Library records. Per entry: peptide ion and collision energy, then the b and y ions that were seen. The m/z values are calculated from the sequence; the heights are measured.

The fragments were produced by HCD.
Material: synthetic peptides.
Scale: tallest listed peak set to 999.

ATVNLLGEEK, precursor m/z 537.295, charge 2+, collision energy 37
- 147.1128 (170) y1;
- 173.0921 (470) b2;
- 272.1605 (30) b3;
- 276.1554 (420) y2;
- 386.2034 (60) b4;
- 405.1980 (100) y3;
- 462.2195 (999) y4;
- 499.2875 (60) b5;
- 575.3035 (699) y5;
- 688.3876 (340) y6;
- 802.4305 (559) y7;
- 901.4989 (220) y8;
- 1002.5466 (20) y9

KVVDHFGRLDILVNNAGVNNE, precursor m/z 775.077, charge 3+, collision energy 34
- 148.0604 (319) y1;
- 228.1707 (93) b2;
- 262.1034 (597) y2;
- 327.2391 (113) b3;
- 376.1463 (319) y3;
- 442.2660 (371) b4;
- 470.2616 (41) b8(2+);
- 475.2147 (21) y4;
- 526.8036 (31) b9(2+);
- 532.2361 (21) y5;
- 579.3250 (124) b5;
- 584.3171 (690) b10(2+);
- 603.2733 (31) y6;
- 640.8591 (669) b11(2+);
- 697.4012 (999) b12(2+);
- 726.3933 (185) b6;
- 746.9354 (607) b13(2+);
- 783.4148 (62) b7;
- 803.9568 (556) b14(2+);
- 860.9783 (484) b15(2+);
- 896.4968 (309) b16(2+);
- 925.0076 (546) b17(2+);
- 941.4819 (31) y17(2+);
- 974.5418 (93) b18(2+);
- 1031.5632 (41) b19(2+);
- 1052.6000 (31) b9;
- 1167.6270 (165) b10;
- 1280.7109 (93) b11;
- 1393.7950 (51) b12

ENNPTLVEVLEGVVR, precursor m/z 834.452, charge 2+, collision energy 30
- 175.1190 (80) y1;
- 244.0928 (240) b2;
- 274.1874 (50) y2;
- 358.1357 (150) b3;
- 373.2558 (20) y3;
- 430.2773 (210) y4;
- 556.2361 (30) b5;
- 559.3198 (180) y5;
- 655.8876 (220) y12(2+);
- 669.3203 (70) b6;
- 672.4039 (260) y6;
- 712.9090 (40) y13(2+);
- 768.3887 (50) b7;
- 771.4723 (300) y7;
- 897.4312 (20) b8;
- 900.5149 (969) y8;
- 999.5833 (999) y9;
- 1112.6674 (350) y10;
- 1213.7151 (150) y11;
- 1310.7678 (589) y12;
- 1424.8108 (50) y13

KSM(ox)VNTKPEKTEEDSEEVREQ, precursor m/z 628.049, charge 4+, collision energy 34
- 147.0764 (130) y1;
- 216.1343 (29) b2;
- 363.1697 (43) b3;
- 403.2155 (14) b7(2+);
- 432.2201 (333) y3;
- 438.7065 (29) y7(2+);
- 462.2381 (101) b4;
- 506.9205 (29) b13(3+);
- 516.2631 (43) b9(2+);
- 531.2885 (767) y4;
- 545.2628 (130) b14(3+);
- 568.9235 (87) y14(3+);
- 574.2734 (43) b15(3+);
- 576.2810 (87) b5;
- 580.3106 (43) b10(2+);
- 611.6218 (58) y15(3+);
- 617.2877 (72) b16(3+);
- 630.8345 (29) b11(2+);
- 660.3311 (999) y5;
- 677.3287 (159) b6;
- 695.3558 (58) b12(2+);
- 716.3415 (29) y18(3+);
- 739.8339 (116) y12(2+);
- 745.3583 (43) b19(3+);
- 759.8771 (58) b13(2+);
- 765.3533 (29) y19(3+);
- 788.3726 (87) b20(3+);
- 789.3737 (434) y6;
- 794.3640 (72) y20(3+);
- 804.3552 (43) y13(2+);
- 805.4236 (72) b7;
- 817.3905 (72) b14(2+);
- 852.8816 (680) y14(2+);
- 860.9066 (58) b15(2+);
- 876.4058 (405) y7;
- 916.9291 (58) y15(2+);
- 925.4279 (43) b16(2+);
- 967.4529 (29) y16(2+);
- 989.9492 (29) b17(2+);
- 991.4327 (188) y8;
- 1024.4744 (29) y17(2+);
- 1120.4753 (87) y9;
- 1249.5178 (43) y10;
- 1350.5656 (43) y11

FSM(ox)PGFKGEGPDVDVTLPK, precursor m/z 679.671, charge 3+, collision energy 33
- 147.1128 (100) y1;
- 235.1077 (80) b2;
- 244.1656 (999) y2;
- 357.2496 (120) y3;
- 382.1431 (90) b3;
- 458.2973 (100) y4;
- 492.2740 (70) y9(2+);
- 557.3657 (120) y5;
- 633.7766 (10) b12(2+);
- 672.3926 (150) y6;
- 677.8643 (50) y13(2+);
- 683.3108 (10) b13(2+);
- 751.3985 (40) y14(2+);
- 771.4611 (110) y7;
- 779.9092 (70) y15(2+);
- 828.4356 (689) y16(2+);
- 886.4880 (70) y8;
- 901.9533 (40) y17(2+);
- 945.4693 (40) y18(2+);
- 945.9507 (30) b18(2+);
- 983.5408 (70) y9;
- 997.4448 (20) b9;
- 1040.5623 (150) y10;
- 1054.4662 (10) b10;
- 1169.6049 (20) y11;
- 1226.6263 (190) y12;
- 1354.7213 (20) y13

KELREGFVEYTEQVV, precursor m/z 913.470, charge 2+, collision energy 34
- 118.0863 (210) y1;
- 217.1547 (250) y2;
- 258.1448 (60) b2;
- 345.2133 (60) y3;
- 371.2289 (40) b3;
- 430.7349 (50) b7(2+);
- 480.2691 (170) b8(2+);
- 527.3300 (90) b4;
- 544.7904 (589) b9(2+);
- 626.3220 (470) b10(2+);
- 656.3726 (110) b5;
- 676.8459 (360) b11(2+);
- 713.3940 (60) b6;
- 741.3672 (460) b12(2+);
- 805.3965 (470) b13(2+);
- 854.9307 (110) b14(2+);
- 860.4625 (260) b7;
- 959.5309 (500) b8;
- 1088.5735 (999) b9;
- 1251.6368 (310) b10;
- 1352.6844 (110) b11;
- 1481.7271 (210) b12

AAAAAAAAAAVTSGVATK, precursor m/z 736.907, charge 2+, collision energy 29
- 143.0815 (140) b2;
- 147.1128 (150) y1;
- 214.1186 (559) b3;
- 248.1605 (80) y2;
- 285.1557 (789) b4;
- 319.1976 (220) y3;
- 356.1928 (939) b5;
- 418.2660 (60) y4;
- 427.2299 (999) b6;
- 475.2875 (190) y5;
- 498.2671 (769) b7;
- 562.3195 (210) y6;
- 569.3042 (539) b8;
- 640.3413 (300) b9;
- 663.3672 (410) y7;
- 711.3784 (160) b10;
- 762.4356 (420) y8;
- 810.4468 (60) b11;
- 833.4727 (689) y9;
- 904.5098 (799) y10;
- 911.4945 (30) b12;
- 975.5469 (769) y11;
- 1046.5841 (709) y12;
- 1117.6212 (549) y13;
- 1188.6583 (260) y14;
- 1259.6954 (50) y15

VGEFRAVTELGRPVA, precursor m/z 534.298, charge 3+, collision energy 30
- 157.0972 (80) b2;
- 286.1397 (20) b3;
- 286.1761 (20) y3;
- 306.6950 (30) y6(2+);
- 330.6768 (10) b6(2+);
- 380.2110 (10) b7(2+);
- 421.7402 (20) y8(2+);
- 430.7349 (20) b8(2+);
- 442.2773 (10) y4;
- 495.2562 (20) b9(2+);
- 499.2987 (320) y5;
- 584.8435 (20) y11(2+);
- 612.3828 (220) y6;
- 658.3777 (220) y12(2+);
- 660.3464 (80) b6;
- 706.8859 (10) b13(2+);
- 722.8990 (240) y13(2+);
- 741.4254 (130) y7;
- 751.4097 (999) y14(2+);
- 756.4201 (20) b14(2+);
- 759.4148 (100) b7;
- 842.4730 (130) y8;
- 860.4625 (30) b8;
- 989.5051 (90) b9

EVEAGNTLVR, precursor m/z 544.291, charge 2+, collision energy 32
- 175.1190 (360) y1;
- 229.1183 (220) b2;
- 274.1874 (150) y2;
- 358.1609 (40) b3;
- 387.2714 (140) y3;
- 488.3191 (200) y4;
- 602.3621 (170) y5;
- 659.3835 (889) y6;
- 730.4206 (849) y7;
- 859.4632 (999) y8;
- 958.5316 (20) y9

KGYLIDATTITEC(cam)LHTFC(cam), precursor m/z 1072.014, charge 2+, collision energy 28
- 179.0485 (230) y1;
- 349.1870 (180) b3;
- 462.2711 (400) b4;
- 564.2235 (490) y4;
- 575.3552 (579) b5;
- 641.2838 (90) y10(2+);
- 677.3076 (100) y5;
- 690.3821 (490) b6;
- 761.4192 (250) b7;
- 837.3382 (190) y6;
- 858.9349 (649) b15(2+);
- 862.4669 (210) b8;
- 909.4587 (999) b16(2+);
- 963.5146 (170) b9;
- 966.3808 (90) y7;
- 982.9930 (420) b17(2+);
- 1067.4285 (380) y8;
- 1076.5986 (270) b10;
- 1177.6464 (100) b11;
- 1180.5126 (170) y9;
- 1281.5602 (240) y10;
- 1306.6890 (190) b12;
- 1382.6079 (280) y11;
- 1453.6450 (270) y12;
- 1466.7196 (110) b13;
- 1568.6720 (440) y13;
- 1579.8036 (330) b14;
- 1681.7560 (140) y14

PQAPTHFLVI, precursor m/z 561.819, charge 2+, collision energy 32
- 132.1019 (50) y1;
- 226.1186 (280) b2;
- 231.1703 (90) y2;
- 297.1557 (120) b3;
- 316.6612 (619) b6(2+);
- 390.1954 (999) b7(2+);
- 446.7374 (460) b8(2+);
- 495.2562 (40) b5;
- 496.2716 (100) b9(2+);
- 628.3817 (20) y5;
- 632.3151 (240) b6;
- 779.3835 (100) b7;
- 826.4822 (40) y7;
- 892.4676 (90) b8;
- 897.5193 (70) y8;
- 991.5359 (30) b9

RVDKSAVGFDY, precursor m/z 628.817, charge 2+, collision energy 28
- 182.0812 (70) y1;
- 297.1081 (240) y2;
- 371.2037 (60) b3;
- 378.7218 (60) b7(2+);
- 407.2325 (10) b8(2+);
- 444.1765 (40) y3;
- 480.7667 (170) b9(2+);
- 499.2987 (50) b4;
- 501.1980 (40) y4;
- 538.2802 (999) b10(2+);
- 586.3307 (30) b5;
- 600.2664 (50) y5;
- 657.3679 (130) b6;
- 756.4363 (310) b7;
- 813.4577 (130) b8;
- 886.4305 (30) y8;
- 960.5261 (110) b9;
- 1075.5531 (60) b10